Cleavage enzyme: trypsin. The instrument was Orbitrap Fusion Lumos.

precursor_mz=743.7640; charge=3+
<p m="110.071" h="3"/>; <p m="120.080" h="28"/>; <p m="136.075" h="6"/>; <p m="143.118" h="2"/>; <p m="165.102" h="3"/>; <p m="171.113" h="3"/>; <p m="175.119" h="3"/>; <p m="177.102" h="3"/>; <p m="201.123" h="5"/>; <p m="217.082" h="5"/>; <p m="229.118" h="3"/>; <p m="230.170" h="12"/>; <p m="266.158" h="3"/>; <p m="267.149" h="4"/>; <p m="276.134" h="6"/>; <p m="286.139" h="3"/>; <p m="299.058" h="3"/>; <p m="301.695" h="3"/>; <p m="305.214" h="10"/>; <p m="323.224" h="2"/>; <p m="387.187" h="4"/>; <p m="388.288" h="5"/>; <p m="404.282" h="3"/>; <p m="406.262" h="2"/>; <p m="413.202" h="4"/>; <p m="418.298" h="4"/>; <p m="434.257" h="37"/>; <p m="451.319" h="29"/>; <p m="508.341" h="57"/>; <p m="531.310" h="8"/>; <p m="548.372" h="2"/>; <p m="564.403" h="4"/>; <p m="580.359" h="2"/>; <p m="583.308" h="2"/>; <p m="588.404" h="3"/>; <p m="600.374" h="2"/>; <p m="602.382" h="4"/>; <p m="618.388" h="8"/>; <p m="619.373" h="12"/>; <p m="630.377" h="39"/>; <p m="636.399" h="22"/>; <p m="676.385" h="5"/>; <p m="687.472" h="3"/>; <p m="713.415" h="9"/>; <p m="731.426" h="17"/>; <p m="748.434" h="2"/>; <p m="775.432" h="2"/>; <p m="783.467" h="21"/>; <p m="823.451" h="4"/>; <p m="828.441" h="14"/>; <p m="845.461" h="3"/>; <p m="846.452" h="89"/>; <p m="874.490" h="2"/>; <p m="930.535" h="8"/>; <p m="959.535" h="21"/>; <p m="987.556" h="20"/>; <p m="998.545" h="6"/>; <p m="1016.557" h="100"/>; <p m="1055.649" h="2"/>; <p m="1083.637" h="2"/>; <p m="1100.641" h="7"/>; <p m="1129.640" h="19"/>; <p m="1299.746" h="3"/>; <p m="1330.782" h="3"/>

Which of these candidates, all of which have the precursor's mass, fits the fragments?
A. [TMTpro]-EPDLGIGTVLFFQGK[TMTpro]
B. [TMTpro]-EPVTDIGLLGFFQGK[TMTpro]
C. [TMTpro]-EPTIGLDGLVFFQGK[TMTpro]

B, which is [TMTpro]-EPVTDIGLLGFFQGK[TMTpro].

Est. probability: 0.99
Peak identities:
| m/z | ion |
|---|---|
| 1016.557 | b7+ |
| 846.452 | b5+ |
| 508.341 | y2+ |
| 630.377 | b3+ |
| 434.257 | b1+ |
| 451.319 | y1+ |
| 120.080 | imm. F |
| 636.399 | y3+ |
| 783.467 | y4+ |
| 959.535 | b6+ |
| 987.556 | y6+ |
| 1129.640 | b8+ |
| 731.426 | b4+ |
| 828.441 | b5-H2O+ |
| 619.373 | y3-NH3+ |
| 305.214 | cleaved tag |
| 713.415 | b4-H2O+ |
| 618.388 | y3-H2O+ |
| 930.535 | y5+ |
| 531.310 | b2+ |
| 1100.641 | y7+ |
| 998.545 | b7-H2O+ |
| 276.134 | internal-FQ |
| 217.082 | internal-TD |
| 201.123 | internal-VT |
| 413.202 | internal-PVTD |
| 387.187 | internal-TDIG |
| 602.382 | a3+ |
| 171.113 | internal-IG |
| 229.118 | internal-DI |
| 1299.746 | b10+ |
| 286.139 | internal-DIG |
| 583.308 | internal-PVTDIG |
| 143.118 | internal-IG-CO |
| 406.262 | a1+ |